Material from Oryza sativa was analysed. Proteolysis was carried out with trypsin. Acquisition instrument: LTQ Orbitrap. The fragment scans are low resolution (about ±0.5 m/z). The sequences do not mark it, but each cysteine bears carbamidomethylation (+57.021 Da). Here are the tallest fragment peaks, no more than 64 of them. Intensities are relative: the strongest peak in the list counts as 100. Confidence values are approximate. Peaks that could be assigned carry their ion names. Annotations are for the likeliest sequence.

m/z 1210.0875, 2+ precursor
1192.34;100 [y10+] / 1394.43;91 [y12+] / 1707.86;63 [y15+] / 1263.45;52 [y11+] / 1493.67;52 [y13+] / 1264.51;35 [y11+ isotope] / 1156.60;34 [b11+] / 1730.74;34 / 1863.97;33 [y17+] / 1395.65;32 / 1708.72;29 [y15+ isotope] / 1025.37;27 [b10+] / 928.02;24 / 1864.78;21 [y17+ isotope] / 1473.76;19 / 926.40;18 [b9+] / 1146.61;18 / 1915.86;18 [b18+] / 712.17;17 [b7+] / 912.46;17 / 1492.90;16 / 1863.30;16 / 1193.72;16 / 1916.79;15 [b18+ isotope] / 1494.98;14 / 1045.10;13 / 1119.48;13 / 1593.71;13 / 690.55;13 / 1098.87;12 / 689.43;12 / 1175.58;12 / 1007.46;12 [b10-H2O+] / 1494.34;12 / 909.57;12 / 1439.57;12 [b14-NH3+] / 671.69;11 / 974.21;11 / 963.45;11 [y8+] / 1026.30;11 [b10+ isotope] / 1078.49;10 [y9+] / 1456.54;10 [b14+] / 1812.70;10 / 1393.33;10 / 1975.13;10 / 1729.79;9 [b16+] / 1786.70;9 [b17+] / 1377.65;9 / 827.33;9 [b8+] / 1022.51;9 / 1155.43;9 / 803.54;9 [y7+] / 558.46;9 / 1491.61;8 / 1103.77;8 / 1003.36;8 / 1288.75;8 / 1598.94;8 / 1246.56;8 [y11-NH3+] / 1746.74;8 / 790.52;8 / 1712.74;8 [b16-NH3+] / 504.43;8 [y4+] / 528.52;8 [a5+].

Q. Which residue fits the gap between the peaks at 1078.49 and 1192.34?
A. The peaks are 113.85 apart, matching asparagine (N) with residue mass 114.04.

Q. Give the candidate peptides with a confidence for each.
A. LSELLGVDVVMANDCIGEEVEK
Match confidence: confident, 99%

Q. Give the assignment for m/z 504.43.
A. The peak at m/z 504.43 belongs to y4+, i.e. the last 4 residues (EVEK), charge 1+.

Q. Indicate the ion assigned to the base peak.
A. At m/z 1192.34: y10+, corresponding to the last 10 residues (NDCIGEEVEK), charge 1+.